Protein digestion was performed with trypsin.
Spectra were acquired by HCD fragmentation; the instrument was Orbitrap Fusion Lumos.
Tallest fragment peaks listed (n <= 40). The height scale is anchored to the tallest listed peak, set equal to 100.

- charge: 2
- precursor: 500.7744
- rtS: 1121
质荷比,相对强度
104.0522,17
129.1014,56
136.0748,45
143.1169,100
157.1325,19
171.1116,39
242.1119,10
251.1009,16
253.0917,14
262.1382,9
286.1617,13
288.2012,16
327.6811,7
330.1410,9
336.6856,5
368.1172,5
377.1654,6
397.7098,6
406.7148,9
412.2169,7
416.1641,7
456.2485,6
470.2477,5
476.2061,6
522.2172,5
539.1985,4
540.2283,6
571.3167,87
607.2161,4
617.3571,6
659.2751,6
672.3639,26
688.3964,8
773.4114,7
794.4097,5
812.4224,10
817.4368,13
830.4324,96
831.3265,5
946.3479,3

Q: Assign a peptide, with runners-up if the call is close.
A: AVGTTPGELR
Conf.: 99%

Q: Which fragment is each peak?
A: a2 (143.1169) | y8 (830.4324) | y5 (571.3167) | b2 (171.1116) | y6 (672.3639) | y2 (288.2012) | y5++ (286.1617) | y8-H2O (812.4224) | y8-H2O++ (406.7148) | y6-H2O++ (327.6811) | y7 (773.4114) | b5-H2O (412.2169) | y6++ (336.6856)

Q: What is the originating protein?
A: Large ribosomal subunit protein uL29 (rpmC, A0QSD9), residues 2 to 11.

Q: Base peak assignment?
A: The annotation at m/z 143.1169 is a2, which stands for the first 2 residues (AV), charge 1+, minus CO.

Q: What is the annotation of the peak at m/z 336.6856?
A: The identity of the m/z 336.6856 peak is y6++: the last 6 residues (TPGELR), charge 2+.